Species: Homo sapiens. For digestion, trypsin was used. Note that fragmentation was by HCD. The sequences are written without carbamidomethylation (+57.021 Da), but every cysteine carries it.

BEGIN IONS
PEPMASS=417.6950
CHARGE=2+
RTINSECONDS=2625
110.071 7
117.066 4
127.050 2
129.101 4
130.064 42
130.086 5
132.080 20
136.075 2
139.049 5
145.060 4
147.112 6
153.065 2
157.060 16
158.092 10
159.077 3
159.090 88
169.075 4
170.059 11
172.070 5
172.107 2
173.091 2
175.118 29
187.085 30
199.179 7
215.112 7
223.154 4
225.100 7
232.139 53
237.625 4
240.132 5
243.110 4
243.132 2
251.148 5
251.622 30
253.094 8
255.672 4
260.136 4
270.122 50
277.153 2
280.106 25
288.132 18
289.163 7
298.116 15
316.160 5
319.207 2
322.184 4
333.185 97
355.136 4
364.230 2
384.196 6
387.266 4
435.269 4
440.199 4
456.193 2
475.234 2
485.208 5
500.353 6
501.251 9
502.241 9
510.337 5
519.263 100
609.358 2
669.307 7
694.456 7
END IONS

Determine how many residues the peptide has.
It contains 6 residues.

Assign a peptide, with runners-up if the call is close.
EWWTGR (95%)

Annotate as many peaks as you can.
y1-NH3 at 158.092, int. TG at 159.077, Imm-W at 159.090, y1 at 175.118, y2-NH3 at 215.112, y2 at 232.139, y4-NH3++ at 251.622, y4++ at 260.136, a2 at 288.132, b2-H2O at 298.116, y3-NH3 at 316.160, y3 at 333.185, y4-H2O at 501.251, y4-NH3 at 502.241, y4 at 519.263

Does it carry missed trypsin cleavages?
No missed cleavages.